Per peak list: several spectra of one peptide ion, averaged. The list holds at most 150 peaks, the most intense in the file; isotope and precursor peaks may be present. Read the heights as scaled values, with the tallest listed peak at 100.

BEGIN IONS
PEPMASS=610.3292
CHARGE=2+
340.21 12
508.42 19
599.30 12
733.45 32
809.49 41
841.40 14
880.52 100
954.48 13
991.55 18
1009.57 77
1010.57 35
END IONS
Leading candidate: LPEAGEDLEL[+6.0201]K
How sure: 0.99
Modifications: a heavy SILAC label on L10
Matched intensity: 84%
Bonds covered: 5 of 10
Protein's organism: Escherichia coli
Order taken from the database: L1-P2, G5-D7, L8-E9, L10-K11
Peak labels:
ion	m/z
b3	340.21
y4	508.42
y7	809.49
y8	880.52
b9	954.48
y9-18	991.55
y9	1009.57
y9 iso1	1010.57

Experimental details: Sampled organism(s): Escherichia coli. Which fragmentation method? HCD. Fragment m/z values are accurate only to about 0.5.